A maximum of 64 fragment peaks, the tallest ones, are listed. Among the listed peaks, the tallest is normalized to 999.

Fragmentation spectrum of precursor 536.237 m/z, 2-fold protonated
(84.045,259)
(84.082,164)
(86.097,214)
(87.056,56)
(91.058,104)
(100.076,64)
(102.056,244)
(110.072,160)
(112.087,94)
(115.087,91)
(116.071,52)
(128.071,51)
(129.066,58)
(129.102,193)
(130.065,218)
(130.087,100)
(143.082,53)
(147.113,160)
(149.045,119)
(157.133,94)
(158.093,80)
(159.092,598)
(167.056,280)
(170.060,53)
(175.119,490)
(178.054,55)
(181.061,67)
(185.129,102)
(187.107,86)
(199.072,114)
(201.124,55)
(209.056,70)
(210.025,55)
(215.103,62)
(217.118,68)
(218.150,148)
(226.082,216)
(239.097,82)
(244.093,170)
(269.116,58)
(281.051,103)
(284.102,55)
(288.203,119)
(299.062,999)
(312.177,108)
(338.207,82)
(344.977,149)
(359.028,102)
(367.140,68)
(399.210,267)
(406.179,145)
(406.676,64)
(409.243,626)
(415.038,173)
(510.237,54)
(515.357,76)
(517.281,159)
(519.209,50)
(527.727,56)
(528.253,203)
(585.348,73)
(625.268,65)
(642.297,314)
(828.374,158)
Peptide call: ENWNESHR
Assignment confidence: firm, 99%
Modified residues: none
Formula: C44H62N16O16
Calculated monoisotopic mass: 1070.4530 Da
Intensity explained: 38%
Stretches of unproven order: E1-N2
Fragment ions:
84.045	imm. E-H2O
87.056	imm. N
102.056	a1
110.072	imm. H
112.087	imm. R-NH3
158.093	y1-NH3
159.092	imm. W
175.119	y1
226.082	b2-H2O
244.093	b2
312.177	y2
399.210	y3
406.179	y6-NH3 2+
510.237	y4-H2O
528.253	y4
625.268	y5-NH3
642.297	y5
828.374	y6

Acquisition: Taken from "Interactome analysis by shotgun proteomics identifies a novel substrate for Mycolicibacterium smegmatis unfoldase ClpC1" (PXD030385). The sample under study is from Mycolicibacterium smegmatis MC2 155. Sample details: strain: MC2155; treatment: anti-FLAG co-immunoprecipitation. The peptides come from proteins digested with trypsin. Spectrometer: Q Exactive.